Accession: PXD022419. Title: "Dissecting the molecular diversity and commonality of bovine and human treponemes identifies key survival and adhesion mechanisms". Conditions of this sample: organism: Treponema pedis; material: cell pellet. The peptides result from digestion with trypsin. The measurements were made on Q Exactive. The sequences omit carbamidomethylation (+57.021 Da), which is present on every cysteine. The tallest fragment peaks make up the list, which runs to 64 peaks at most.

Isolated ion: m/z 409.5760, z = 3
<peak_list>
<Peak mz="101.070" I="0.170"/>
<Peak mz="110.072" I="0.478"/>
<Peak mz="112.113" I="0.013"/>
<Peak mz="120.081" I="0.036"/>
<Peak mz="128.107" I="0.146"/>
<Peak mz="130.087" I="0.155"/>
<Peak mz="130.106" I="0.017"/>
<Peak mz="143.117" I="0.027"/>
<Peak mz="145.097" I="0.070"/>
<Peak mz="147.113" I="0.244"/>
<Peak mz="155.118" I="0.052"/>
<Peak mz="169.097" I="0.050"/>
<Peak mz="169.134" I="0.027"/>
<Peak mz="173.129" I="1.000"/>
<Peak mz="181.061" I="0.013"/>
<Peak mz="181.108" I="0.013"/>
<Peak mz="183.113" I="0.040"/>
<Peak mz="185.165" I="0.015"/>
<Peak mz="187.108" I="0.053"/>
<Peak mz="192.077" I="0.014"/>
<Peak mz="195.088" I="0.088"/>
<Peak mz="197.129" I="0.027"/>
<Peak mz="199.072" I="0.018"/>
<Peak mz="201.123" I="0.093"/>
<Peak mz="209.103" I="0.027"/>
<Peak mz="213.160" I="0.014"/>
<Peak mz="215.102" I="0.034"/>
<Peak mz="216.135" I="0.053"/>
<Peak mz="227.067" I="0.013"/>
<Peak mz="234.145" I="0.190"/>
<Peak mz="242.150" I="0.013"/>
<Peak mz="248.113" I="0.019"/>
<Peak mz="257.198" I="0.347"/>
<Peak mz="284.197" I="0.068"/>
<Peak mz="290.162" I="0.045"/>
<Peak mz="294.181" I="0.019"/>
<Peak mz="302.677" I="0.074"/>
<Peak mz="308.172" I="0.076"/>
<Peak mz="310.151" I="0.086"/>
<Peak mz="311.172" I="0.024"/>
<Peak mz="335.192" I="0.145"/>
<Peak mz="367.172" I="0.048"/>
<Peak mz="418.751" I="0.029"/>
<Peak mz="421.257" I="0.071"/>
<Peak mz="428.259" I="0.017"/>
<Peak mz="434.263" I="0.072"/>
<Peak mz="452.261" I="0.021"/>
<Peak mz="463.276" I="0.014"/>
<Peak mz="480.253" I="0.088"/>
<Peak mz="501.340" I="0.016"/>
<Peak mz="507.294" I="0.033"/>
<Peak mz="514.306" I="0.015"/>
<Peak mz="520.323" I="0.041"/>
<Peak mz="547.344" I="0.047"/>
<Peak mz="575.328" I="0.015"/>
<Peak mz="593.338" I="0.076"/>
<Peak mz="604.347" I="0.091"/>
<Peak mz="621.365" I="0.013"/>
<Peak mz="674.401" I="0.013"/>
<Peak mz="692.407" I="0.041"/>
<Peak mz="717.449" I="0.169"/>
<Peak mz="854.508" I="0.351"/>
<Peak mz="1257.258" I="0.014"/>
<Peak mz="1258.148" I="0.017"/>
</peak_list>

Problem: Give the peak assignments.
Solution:
- 147.113: y1 +K
- 234.145: y2 +S
- 335.192: y3 +T
- 434.263: y4 +V
- 547.344: y5 +I
- 717.449: y7 +GL
- 854.508: y8 +H
- 463.276: y9++ +A
- 201.123: b2 +TV
- 130.087: y1-NH3
- 216.135: y2-H2O
- 418.751: y8-H2O++
- 183.113: b2-H2O
- 173.129: a2
- 181.108: int AH-CO
- 185.165: int IV-CO
- 195.088: int HG
- 209.103: int AH
- 213.160: int IV
- 284.197: int GLI
- 308.172: int HGL
- 310.151: int TAH
- 367.172: int TAHG
- 421.257: int HGLI
- 110.072: immonium H

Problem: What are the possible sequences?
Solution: {"TVTAHGLIVTSK": "99%"}

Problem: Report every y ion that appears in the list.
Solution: y1, y2, y3, y4, y5, y7, y8 and y9.